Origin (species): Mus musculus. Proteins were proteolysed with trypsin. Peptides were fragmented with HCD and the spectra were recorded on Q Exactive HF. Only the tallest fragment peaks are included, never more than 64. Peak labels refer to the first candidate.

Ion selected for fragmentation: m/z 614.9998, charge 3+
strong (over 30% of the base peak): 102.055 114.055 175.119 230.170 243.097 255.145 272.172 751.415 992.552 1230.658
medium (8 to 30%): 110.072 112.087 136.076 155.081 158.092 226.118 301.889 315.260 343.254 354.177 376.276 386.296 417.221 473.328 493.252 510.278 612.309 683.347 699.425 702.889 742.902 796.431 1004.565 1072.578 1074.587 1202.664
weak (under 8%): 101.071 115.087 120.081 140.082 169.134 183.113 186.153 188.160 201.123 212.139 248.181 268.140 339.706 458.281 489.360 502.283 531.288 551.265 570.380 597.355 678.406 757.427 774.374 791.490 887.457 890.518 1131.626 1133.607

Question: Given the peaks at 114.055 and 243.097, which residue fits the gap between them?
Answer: Here the gap is 129.042, a match for glutamate (E) with its residue mass of 129.043.

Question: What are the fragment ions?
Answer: 175.119: y1, 272.172: y2, 612.309: y6, 683.347: y7, 796.431: y8, 992.552: y10, 702.889: y14^2, 751.415: y15^2, 114.055: b1, 243.097: b2, 158.092: y1-NH3, 255.145: y2-NH3, 1131.626: y11-NH3, 742.902: y15-NH3^2, 417.221: b8-H2O^2, 155.081: internal PG, 226.118: internal PGA, 354.177: internal PGAQ, 510.278: internal PGAQR, 101.071: imm Q, 102.055: imm E, 112.087: imm R-NH3

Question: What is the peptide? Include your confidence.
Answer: (ac)-AEVPGAQRPVLAGGPEPR 99%

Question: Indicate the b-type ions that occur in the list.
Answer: b1 and b2.

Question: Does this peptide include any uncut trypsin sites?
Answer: Missed sites: 0.

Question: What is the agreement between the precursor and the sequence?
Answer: The computed m/z is 614.9989; the error is therefore +1.5 ppm.

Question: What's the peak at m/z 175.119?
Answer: The ion y1 accounts for m/z 175.119: the last residue (R), charge 1+.